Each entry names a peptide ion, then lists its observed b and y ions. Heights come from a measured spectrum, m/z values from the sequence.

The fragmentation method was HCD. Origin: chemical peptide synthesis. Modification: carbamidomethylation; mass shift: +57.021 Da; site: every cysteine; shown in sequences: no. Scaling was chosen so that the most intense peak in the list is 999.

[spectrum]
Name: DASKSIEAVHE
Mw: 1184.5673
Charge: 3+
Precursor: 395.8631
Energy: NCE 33
Peak m/z;RelativeIntensity;ion
148.060;99;y1
187.071;163;b2
228.116;17;y4 2+
285.119;999;y2
366.182;44;b7 2+
384.188;218;y3
402.198;44;b4
455.225;266;y4
456.743;40;y8 2+
489.230;85;b5
500.259;60;y9 2+
535.777;13;y10 2+
584.267;152;y5
602.314;15;b6
697.352;70;y6
784.384;167;y7

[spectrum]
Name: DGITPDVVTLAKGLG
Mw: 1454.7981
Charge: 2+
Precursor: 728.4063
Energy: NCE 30
Peak m/z;RelativeIntensity;ion
173.056;49;b2
189.123;135;y2
286.140;842;b3
374.240;289;y4
387.187;988;b4
445.277;310;y5
535.316;521;y11 2+
558.361;194;y6
585.840;491;y12 2+
634.348;148;b13 2+
659.409;492;y7
690.890;121;b14 2+
698.336;85;b7
758.477;332;y8
857.545;125;y9
972.572;114;y10
1069.625;999;y11
1170.673;235;y12
1267.689;53;b13

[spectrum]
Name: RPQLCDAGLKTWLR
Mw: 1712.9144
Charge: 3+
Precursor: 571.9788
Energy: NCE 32
Peak m/z;RelativeIntensity;ion
175.119;265;y1
254.161;79;b2
288.203;71;y2
328.171;19;b5 2+
352.216;192;y5 2+
382.220;98;b3
385.684;120;b6 2+
408.758;63;y6 2+
421.203;58;b7 2+
437.269;144;y7 2+
449.714;52;b8 2+
472.787;870;y8 2+
474.282;222;y3
495.304;124;b4
506.256;30;b9 2+
530.301;17;y9 2+
575.330;999;y4
610.316;17;y10 2+
620.827;67;b11 2+
655.334;55;b5
703.425;615;y5
713.867;26;b12 2+
770.361;932;b6
779.414;63;y13 2+
816.509;99;y6
841.398;123;b7
873.531;214;y7
898.420;420;b8
944.568;58;y8
1011.504;290;b9
1059.595;26;y9
1139.599;22;b10
1219.625;26;y10

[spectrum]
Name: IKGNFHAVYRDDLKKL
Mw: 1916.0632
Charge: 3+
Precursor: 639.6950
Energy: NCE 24
Peak m/z;RelativeIntensity;ion
132.102;25;y1
242.186;155;b2
260.197;219;y2
388.292;21;y3
413.251;16;b4
501.376;69;y4
679.383;62;y11 2+
697.378;18;b6
708.855;250;b12 2+
752.917;52;y12 2+
765.397;28;b13 2+
809.939;41;y13 2+
829.444;371;b14 2+
838.449;999;y14 2+
893.492;20;b15 2+
902.497;109;y15 2+
1220.700;17;y10
1416.702;18;b12